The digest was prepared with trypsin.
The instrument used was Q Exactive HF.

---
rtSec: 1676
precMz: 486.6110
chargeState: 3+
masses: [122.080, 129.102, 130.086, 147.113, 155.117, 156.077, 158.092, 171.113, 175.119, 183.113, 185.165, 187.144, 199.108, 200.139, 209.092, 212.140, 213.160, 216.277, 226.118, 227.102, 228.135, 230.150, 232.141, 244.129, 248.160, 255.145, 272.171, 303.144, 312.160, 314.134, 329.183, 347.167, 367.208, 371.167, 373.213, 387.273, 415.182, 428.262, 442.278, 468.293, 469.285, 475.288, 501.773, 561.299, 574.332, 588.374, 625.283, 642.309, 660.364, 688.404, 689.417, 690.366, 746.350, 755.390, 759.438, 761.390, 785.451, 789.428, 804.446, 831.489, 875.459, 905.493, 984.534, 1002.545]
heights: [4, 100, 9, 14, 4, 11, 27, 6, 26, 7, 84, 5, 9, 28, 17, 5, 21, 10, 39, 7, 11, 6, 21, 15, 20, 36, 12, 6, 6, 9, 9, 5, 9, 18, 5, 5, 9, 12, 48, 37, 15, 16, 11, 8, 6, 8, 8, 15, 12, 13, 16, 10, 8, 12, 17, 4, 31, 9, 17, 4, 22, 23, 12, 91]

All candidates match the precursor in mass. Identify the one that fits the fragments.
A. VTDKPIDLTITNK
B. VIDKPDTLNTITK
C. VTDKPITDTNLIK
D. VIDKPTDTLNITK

Option: D; peptide: VIDKPTDTLNITK. Count of matched b and y ions: 4 for A, 7 for B, 4 for C and 10 for D.

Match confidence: very high
Fragment assignments: 147.113 y1 | 248.160 y2 | 475.288 y4 | 588.374 y5 | 689.417 y6 | 804.446 y7 | 905.493 y8 | 1002.545 y9 | 501.773 y9^2 | 213.160 b2 | 129.102 y1-18 | 130.086 y1-17 | 230.150 y2-18 | 984.534 y9-18 | 185.165 a2 | 314.134 int. PTD | 329.183 int. TLN | 415.182 int. PTDT | 642.309 int. PTDTLN